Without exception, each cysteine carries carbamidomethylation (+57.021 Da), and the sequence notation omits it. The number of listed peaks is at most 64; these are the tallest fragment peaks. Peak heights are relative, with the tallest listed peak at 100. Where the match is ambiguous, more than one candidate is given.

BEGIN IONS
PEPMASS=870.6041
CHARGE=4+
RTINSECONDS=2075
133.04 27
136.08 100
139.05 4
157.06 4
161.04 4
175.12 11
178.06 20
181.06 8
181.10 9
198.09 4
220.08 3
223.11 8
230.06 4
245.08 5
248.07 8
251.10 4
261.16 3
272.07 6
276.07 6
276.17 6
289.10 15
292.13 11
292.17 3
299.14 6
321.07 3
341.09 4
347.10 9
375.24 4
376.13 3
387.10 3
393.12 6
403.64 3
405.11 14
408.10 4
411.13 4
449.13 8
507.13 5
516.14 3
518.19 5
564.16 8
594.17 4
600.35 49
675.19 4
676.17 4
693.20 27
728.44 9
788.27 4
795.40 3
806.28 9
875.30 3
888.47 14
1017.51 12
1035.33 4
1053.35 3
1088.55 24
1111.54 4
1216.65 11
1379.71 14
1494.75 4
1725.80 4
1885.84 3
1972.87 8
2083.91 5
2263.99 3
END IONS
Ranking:
* CQCDELCSYYQSCCADYQAECKPQVTR (confidence 90%)
Modified residues: only the fixed ones; Elemental formula: C139H211N41O52S6; Theoretical neutral mass: 3478.3451 Da; Precursor mass error: +12.1 ppm; Explained intensity: 77%; Backbone bonds with an ion: 14 of 26; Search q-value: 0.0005; From protein: Vitronectin (VTN, F6V881); Protein's organism: Equus caballus; Observed mass: 3478.387 Da
Peak labels: 175.12 -> y1, 276.17 -> y2, 375.24 -> y3, 600.35 -> y5, 728.44 -> y6, 888.47 -> y7, 1017.51 -> y8, 1088.55 -> y9, 289.10 -> b2, 449.13 -> b3, 564.16 -> b4, 693.20 -> b5, 806.28 -> b6, 1053.35 -> b8, 292.17 -> y5-NH3++, 272.07 -> b2-NH3, 675.19 -> b5-H2O, 676.17 -> b5-NH3, 788.27 -> b6-H2O, 1035.33 -> b8-H2O, 133.04 -> a1, 220.08 -> int CS-CO, 223.11 -> int SY-CO, 230.06 -> int CS-H2O, 245.08 -> int DE, 248.07 -> int CS, 251.10 -> int SY, 276.07 -> int CD, 292.13 -> int YQ, 321.07 -> int CC, 347.10 -> int CAD, 376.13 -> int QSC, 387.10 -> int CDE-H2O, 393.12 -> int CSY-H2O, 405.11 -> int CDE, 408.10 -> int SCC, 411.13 -> int CSY, 507.13 -> int CCAD, 518.19 -> int CDEL, 136.08 -> imm(Y)

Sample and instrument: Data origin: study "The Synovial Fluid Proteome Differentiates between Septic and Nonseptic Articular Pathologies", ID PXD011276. The sample is from Equus caballus. Sample details: material: synovial fluid; health: healthy; collection: post mortem, abattoir; extract: ProteoMiner low-abundance protein enrichment, on-bead tryptic digest. Enzymatic digestion was performed using trypsin. The data come from Q Exactive.